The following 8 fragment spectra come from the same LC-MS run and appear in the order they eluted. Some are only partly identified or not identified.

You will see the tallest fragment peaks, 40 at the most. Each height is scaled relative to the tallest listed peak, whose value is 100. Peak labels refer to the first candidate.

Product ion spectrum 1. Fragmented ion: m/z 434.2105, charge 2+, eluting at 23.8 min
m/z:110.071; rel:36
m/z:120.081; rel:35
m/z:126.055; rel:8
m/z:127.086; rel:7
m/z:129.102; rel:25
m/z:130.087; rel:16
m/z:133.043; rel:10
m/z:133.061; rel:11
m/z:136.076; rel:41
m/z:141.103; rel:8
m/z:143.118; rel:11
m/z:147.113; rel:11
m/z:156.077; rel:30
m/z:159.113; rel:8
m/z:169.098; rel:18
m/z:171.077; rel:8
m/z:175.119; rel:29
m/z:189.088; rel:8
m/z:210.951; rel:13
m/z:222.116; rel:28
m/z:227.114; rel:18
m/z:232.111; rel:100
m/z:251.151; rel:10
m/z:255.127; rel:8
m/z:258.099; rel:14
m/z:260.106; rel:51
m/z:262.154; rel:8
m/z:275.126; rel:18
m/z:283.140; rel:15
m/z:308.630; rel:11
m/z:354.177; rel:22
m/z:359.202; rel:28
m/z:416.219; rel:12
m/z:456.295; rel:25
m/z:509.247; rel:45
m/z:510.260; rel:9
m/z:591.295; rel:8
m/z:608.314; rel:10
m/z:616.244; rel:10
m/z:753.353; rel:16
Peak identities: immonium H (110.071) | a1 (133.043) | y1 (156.077) | y2 (227.114) | a2 (232.111) | y5²⁺ (255.127) | b2 (260.106) | internal-PGQ (283.140) | internal-PGQA (354.177) | y5 (509.247) | y6-NH3 (591.295) | y6 (608.314)
Possible identities: {"C[+57.0215]VVPGQAH": "very likely, 95%"}
Explained intensity: 44%; From protein: Basement membrane-specific heparan sulfate proteoglycan core protein (HSPG2, P98160); Protein's organism: Homo sapiens; Peptide ends: one end was not made by the enzyme; Order not shown by the fragments: C1-V2, P4-Q6

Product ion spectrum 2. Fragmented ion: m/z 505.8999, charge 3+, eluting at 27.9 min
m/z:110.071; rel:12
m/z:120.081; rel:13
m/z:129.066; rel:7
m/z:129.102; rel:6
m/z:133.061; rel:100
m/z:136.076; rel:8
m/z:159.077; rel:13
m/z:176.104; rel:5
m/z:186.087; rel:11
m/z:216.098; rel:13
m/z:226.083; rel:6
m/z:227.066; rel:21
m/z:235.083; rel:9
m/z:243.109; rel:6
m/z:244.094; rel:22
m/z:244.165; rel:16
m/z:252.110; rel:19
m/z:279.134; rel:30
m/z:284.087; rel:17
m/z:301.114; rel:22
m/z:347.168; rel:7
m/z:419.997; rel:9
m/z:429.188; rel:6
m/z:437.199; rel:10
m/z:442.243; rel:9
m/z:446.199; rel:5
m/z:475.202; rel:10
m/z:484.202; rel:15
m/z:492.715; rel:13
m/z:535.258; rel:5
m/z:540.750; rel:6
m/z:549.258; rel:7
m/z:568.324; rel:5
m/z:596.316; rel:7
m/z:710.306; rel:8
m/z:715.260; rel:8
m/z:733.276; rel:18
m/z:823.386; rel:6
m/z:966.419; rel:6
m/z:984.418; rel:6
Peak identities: immonium H (110.071) | y1 (133.061) | internal-TG (159.077) | internal-GQ (186.087) | internal-SQ (216.098) | b2-NH3 (235.083) | y2-H2O (243.109) | y2-NH3 (244.094) | b2 (252.110) | y3-NH3 (301.114) | b8-NH3²⁺ (484.202) | b8²⁺ (492.715) | b9²⁺ (549.258) | b8-H2O (966.419) | b8 (984.418)
Possible identities: {"NHKEEMSQLTGQN": "very likely, 85%"}
Explained intensity: 52%; From protein: Keratin, type I cytoskeletal 9 (KRT9, P35527); Protein's organism: Homo sapiens; Peptide ends: one end was not made by the enzyme; Order not shown by the fragments: N1-H2, K3-Q8, T10-Q12

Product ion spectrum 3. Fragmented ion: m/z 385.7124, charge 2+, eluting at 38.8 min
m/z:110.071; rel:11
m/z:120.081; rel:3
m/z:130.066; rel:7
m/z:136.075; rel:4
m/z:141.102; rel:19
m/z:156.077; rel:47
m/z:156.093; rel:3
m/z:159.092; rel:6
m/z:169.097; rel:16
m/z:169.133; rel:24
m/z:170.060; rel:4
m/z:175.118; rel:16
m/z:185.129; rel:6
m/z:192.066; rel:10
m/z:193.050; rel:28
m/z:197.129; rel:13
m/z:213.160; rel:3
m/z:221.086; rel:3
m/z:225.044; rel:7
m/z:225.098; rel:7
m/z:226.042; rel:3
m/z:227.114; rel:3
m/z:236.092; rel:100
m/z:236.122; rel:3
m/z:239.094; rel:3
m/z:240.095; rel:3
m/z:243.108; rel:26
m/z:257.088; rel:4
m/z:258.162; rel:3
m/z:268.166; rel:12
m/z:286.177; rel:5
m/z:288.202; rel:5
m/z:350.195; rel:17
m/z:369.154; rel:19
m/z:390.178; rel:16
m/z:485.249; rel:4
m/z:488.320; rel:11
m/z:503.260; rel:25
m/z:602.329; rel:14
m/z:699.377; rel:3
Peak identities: immonium H (110.071) | immonium F (120.081) | a2 (141.102) | y1 (156.077) | b2 (169.097) | internal-PV-CO (169.133) | internal-PV (197.129) | internal-VI (213.160) | y2-H2O (225.098) | y2 (243.108) | b3 (268.166) | y6²⁺ (350.195) | y3 (390.178) | y4-H2O (485.249) | y4 (503.260) | y5 (602.329) | y6 (699.377)
Possible identities: {"APVIFSH": "near certain, 99%"}
Explained intensity: 50%; Peptide ends: one end was not made by the enzyme; Order not shown by the fragments: none

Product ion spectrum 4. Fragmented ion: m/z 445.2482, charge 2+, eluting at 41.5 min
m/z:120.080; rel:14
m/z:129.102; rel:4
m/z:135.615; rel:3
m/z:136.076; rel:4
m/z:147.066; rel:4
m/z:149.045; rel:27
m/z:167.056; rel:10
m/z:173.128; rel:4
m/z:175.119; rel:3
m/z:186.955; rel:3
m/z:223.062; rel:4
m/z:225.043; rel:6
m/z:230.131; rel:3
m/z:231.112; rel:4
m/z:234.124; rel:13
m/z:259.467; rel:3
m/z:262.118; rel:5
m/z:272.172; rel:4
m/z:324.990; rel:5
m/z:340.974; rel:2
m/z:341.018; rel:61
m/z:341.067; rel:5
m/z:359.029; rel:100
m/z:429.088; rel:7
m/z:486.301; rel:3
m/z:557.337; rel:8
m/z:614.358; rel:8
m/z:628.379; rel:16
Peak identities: immonium F (120.080) | y1 (175.119) | a2 (234.124) | b2 (262.118) | y2 (272.172) | y4 (486.301) | y5 (557.337) | y6 (628.379)
Possible identities: {"NFAATIPR": "very likely, 85%"}
Explained intensity: 20%; From protein: Phenylalanine-4-hydroxylase (PAH, P00439); Protein's organism: Homo sapiens; Order not shown by the fragments: N1-F2, T5-I6

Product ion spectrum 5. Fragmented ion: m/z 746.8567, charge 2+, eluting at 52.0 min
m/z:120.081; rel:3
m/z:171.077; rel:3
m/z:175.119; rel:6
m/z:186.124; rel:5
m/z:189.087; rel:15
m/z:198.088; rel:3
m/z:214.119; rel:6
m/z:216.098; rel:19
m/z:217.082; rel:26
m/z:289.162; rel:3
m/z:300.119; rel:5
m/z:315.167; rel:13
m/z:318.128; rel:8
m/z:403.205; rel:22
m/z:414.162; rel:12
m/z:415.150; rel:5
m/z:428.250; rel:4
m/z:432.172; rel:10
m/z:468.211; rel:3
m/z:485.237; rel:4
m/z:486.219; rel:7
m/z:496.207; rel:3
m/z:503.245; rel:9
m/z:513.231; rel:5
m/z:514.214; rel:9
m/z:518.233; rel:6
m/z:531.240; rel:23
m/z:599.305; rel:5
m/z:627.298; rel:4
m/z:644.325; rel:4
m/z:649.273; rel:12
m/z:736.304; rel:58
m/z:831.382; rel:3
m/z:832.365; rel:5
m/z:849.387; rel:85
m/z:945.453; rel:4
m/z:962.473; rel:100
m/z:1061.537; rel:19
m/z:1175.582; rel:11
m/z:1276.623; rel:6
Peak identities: y1 (175.119) | internal-NV-CO (186.124) | a2 (189.087) | internal-TN-H2O (198.088) | internal-NV (214.119) | internal-TN (216.098) | b2 (217.082) | y2 (289.162) | b3-H2O (300.119) | internal-TNV (315.167) | b3 (318.128) | y3 (403.205) | b4-H2O (414.162) | b4-NH3 (415.150) | internal-TNVI (428.250) | b4 (432.172) | a5 (503.245) | b5-H2O (513.231) | b5-NH3 (514.214) | y4 (518.233) | b5 (531.240) | b6-NH3 (627.298) | b6 (644.325) | y5 (649.273) | y6 (736.304) | y7-H2O (831.382) | y7-NH3 (832.365) | y7 (849.387) | y8-NH3 (945.453) | y8 (962.473) | y9 (1061.537) | y10 (1175.582) | y11 (1276.623)
Possible identities: {"SETNVILSMDNNR": "near certain, 99%"}
Explained intensity: 95%; From protein: Keratin, type II cytoskeletal 1 (KRT1, P04264); Protein's organism: Homo sapiens; Peptide ends: one end was not made by the enzyme; Order not shown by the fragments: S1-E2

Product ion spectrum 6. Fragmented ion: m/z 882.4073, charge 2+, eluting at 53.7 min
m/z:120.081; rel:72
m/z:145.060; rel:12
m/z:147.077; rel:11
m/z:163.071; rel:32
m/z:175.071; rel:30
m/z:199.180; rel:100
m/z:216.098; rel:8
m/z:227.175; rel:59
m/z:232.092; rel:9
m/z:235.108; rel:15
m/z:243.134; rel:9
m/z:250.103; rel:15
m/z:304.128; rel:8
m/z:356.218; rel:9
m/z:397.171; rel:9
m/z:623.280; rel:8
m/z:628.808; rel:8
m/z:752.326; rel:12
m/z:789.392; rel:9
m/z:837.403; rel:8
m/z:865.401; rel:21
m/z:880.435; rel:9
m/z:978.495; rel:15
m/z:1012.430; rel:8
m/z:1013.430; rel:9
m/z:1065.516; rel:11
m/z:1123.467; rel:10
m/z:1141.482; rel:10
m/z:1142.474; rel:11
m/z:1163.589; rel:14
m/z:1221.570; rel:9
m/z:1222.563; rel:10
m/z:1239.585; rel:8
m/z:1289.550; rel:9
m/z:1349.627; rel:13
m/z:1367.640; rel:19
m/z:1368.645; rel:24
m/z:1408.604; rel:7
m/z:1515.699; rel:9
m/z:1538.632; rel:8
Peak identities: immonium F (120.081) | y2-H2O (145.060) | internal-SS-CO (147.077) | y2 (163.071) | internal-SS (175.071) | a2 (199.180) | internal-SQ (216.098) | b2 (227.175) | y3-H2O (232.092) | internal-FS (235.108) | internal-LE (243.134) | y3 (250.103) | b3 (356.218) | y4 (397.171) | b8 (865.401) | b9 (978.495) | b10 (1065.516) | b12-H2O (1221.570) | b12-H2O M+1 (1222.563) | b12 (1239.585) | b13-H2O (1349.627) | b13 (1367.640) | b13 M+1 (1368.645) | y14 (1408.604)
Possible identities: {"LLEGEDAHLSSSQFSSG": "near certain, 99%"}
Explained intensity: 78%; From protein: Keratin, type I cytoskeletal 14 (KRT14, P02533); Protein's organism: Homo sapiens; Peptide ends: one end was not made by the enzyme; Order not shown by the fragments: G4-H8, S16-G17

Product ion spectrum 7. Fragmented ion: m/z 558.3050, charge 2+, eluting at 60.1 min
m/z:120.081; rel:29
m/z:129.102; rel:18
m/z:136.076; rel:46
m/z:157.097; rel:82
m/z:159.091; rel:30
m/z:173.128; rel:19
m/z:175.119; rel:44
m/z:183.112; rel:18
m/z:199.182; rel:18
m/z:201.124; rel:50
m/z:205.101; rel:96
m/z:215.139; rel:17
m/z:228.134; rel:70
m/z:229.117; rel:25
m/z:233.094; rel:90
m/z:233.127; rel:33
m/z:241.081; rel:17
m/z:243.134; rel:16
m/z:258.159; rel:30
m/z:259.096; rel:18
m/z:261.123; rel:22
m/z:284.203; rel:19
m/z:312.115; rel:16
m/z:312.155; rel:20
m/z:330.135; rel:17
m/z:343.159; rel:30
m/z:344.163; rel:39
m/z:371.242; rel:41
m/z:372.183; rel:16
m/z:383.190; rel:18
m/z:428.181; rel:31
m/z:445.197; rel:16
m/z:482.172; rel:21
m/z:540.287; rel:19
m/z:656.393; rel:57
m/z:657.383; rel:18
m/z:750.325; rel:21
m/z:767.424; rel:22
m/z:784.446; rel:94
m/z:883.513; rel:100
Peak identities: immonium W (159.091) | y1 (175.119) | a2 (205.101) | internal-VQ (228.134) | b2 (233.094) | y3 (371.242) | y4-NH3 (540.287) | y5 (656.393) | y6-NH3 (767.424) | y6 (784.446) | y7 (883.513)
Possible identities: {"TMVQVWPVR": "near certain, 99%"}
Explained intensity: 47%; From protein: V-type proton ATPase catalytic subunit A (ATP6V1A, P38606); Protein's organism: Homo sapiens; Peptide ends: one end was not made by the enzyme; Order not shown by the fragments: T1-M2, V5-W6, P7-V8

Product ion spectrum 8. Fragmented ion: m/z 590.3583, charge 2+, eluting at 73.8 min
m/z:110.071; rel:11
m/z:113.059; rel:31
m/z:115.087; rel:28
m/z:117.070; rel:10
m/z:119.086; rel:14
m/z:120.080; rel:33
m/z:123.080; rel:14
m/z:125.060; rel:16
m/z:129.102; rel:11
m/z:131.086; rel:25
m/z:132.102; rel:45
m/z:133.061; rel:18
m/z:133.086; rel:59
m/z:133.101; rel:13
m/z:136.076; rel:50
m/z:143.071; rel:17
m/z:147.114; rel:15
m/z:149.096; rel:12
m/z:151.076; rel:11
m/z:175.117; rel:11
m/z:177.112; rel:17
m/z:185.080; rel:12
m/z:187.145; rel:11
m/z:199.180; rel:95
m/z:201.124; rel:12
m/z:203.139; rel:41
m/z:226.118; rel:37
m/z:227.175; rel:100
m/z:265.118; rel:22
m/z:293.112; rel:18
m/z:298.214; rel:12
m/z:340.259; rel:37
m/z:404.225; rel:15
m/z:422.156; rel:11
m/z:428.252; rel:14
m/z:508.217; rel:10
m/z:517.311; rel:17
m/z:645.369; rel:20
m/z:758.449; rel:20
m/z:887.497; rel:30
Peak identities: y1 (132.102) | a2 (199.180) | y2 (203.139) | b2 (227.175) | internal-ILA (298.214) | b3 (340.259) | y4 (428.252)
Possible identities: {"LIILANGGPQAL": "likely, 80%"}

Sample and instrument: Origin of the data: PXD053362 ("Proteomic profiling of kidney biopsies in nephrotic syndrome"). Organism of origin: Homo sapiens. Proteins were proteolysed with trypsin. Peptides were fragmented with HCD and the spectra were recorded on Orbitrap Exploris 480.